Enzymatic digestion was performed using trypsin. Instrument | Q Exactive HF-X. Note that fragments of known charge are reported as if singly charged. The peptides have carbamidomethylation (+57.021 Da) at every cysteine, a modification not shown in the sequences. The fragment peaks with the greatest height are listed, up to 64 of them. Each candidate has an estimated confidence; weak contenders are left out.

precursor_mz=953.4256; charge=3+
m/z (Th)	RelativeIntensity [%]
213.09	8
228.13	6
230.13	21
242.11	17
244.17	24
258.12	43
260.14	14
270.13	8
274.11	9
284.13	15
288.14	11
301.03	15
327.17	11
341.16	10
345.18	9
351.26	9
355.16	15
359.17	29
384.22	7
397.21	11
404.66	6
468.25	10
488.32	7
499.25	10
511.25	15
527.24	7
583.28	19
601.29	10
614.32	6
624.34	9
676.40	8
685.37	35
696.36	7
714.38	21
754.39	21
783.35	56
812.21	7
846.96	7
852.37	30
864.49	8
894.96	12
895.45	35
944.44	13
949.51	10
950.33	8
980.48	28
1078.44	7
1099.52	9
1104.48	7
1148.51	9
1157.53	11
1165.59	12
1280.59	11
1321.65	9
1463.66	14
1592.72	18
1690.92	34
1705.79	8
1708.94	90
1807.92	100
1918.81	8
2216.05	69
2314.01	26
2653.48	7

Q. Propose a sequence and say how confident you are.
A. AWTWPDALNIENS(+79.97)DSESWTSHTVK(+4.03)
Assignment confidence: probable

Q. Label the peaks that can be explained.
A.
230.13: a2
258.12: b2
284.13: internal PDA
341.16: b3-H2O
351.26: y3
359.17: b3
397.21: internal PDAL
488.32: y4
511.25: internal PDALN
527.24: b4-H2O
624.34: internal PDALNI
676.40: y6
949.51: y8
1148.51: y20-H2O++
1157.53: y20++
1165.59: y10
1280.59: y11
1463.66: y13-H3PO4
1592.72: y14-H3PO4
1705.79: y15-H3PO4
2216.05: y20-H3PO4
2314.01: y20

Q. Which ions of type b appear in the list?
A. b2 and b3.